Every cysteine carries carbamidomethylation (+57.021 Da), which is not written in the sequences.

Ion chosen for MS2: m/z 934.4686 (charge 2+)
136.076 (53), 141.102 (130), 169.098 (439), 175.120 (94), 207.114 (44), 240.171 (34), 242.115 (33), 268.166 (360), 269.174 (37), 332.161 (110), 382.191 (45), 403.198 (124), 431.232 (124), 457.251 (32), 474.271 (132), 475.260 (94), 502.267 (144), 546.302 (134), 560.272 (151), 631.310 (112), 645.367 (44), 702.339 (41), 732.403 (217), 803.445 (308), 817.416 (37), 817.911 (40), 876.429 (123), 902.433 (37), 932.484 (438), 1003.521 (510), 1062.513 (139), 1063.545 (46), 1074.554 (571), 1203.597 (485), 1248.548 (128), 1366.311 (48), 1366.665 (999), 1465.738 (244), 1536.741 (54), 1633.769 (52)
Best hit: YAPAVYEAAEASVATAQR (confidence 0.99)
PTMs: none
Molecular formula: C82H126N22O28
Calculated mass: 1866.9112 Da
Mass error: +6.1 ppm
Explained intensity: 88%
Bond coverage: 14 of 17
Protein match: mannose-1-phosphate guanylyltransferase (BruAb1_0561, Q57EJ2)
Protein positions: 214-231
Protein's organism: Brucella abortus
Observed mass: 1866.923 Da
Marked peaks: [(136.08, "immonium Y"), (141.10, "internal AP-CO"), (169.10, "internal AP"), (175.12, "y1+"), (207.11, "a2+"), (268.17, "internal PAV"), (332.16, "b3+"), (403.20, "b4+"), (431.23, "internal PAVY"), (457.25, "y4-H2O+"), (474.27, "a5+"), (475.26, "y4+"), (502.27, "b5+"), (546.30, "y5+"), (560.27, "internal PAVYE"), (631.31, "internal PAVYEA"), (645.37, "y6+"), (732.40, "y7+"), (803.45, "y8+"), (817.42, "y16++"), (817.91, "y16++ 13C"), (932.48, "y9+"), (1003.52, "y10+"), (1074.55, "y11+"), (1203.60, "y12+"), (1366.67, "y13+"), (1465.74, "y14+")]

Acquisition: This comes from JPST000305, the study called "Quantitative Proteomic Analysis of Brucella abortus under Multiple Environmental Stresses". Organism(s): Brucella abortus. Proteolysis: trypsin. Spectra were acquired on Q Exactive.